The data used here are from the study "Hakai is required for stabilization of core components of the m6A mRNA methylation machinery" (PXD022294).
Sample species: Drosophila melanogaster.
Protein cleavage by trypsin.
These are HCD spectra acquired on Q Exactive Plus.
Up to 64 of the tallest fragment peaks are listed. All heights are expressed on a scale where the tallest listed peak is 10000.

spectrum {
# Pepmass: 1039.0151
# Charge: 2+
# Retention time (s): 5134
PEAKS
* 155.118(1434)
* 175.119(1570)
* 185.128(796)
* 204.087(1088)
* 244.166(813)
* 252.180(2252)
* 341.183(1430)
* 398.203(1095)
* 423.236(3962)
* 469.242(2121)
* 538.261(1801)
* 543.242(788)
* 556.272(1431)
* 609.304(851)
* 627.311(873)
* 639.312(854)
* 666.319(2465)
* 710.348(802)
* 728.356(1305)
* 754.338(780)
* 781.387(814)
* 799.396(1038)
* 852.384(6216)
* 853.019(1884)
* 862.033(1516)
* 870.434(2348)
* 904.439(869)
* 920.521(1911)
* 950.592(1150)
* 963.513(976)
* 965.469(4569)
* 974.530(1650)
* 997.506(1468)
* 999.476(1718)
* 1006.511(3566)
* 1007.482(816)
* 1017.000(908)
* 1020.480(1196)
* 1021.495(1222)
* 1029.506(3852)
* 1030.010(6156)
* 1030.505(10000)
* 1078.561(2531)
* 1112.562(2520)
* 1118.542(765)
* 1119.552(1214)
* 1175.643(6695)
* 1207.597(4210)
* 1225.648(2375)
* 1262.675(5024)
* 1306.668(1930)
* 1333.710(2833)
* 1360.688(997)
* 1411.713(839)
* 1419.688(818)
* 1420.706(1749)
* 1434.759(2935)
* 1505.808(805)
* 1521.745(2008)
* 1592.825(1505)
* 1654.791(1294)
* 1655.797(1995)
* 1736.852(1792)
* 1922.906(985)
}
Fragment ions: 155.12 -> b1; 175.12 -> y1; 341.18 -> b3; 423.24 -> y3; 538.26 -> y4; 556.27 -> b5; 639.31 -> b6-H2O; 666.32 -> y5; 754.34 -> b7-NH3; 852.38 -> y7; 870.43 -> b8; 965.47 -> y8; 999.48 -> b9; 1030.01 -> precursor-H2O^2; 1030.51 -> precursor-NH3^2; 1078.56 -> y9; 1112.56 -> b10; 1207.60 -> y10; 1225.65 -> b11; 1306.67 -> y11; 1411.71 -> b13; 1420.71 -> y12; 1521.75 -> y13; 1654.79 -> b15; 1655.80 -> b15 iso1; 1736.85 -> y15; 1922.91 -> y17
Likeliest peptide: (+26)-KGESQTNVEIIGEQDFTR
Chance of being right: 0.90
Precursor error: +1.6 ppm
Explained intensity: 54%
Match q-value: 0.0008
Protein match: T-complex protein 1 subunit gamma (CCT3, P48605)
Position in protein: 251-268
Organism: Drosophila melanogaster
Measured neutral mass: 2076.016 Da
Residues the ladder does not order: G2-E3, S4-Q5, G12-E13, F16-T17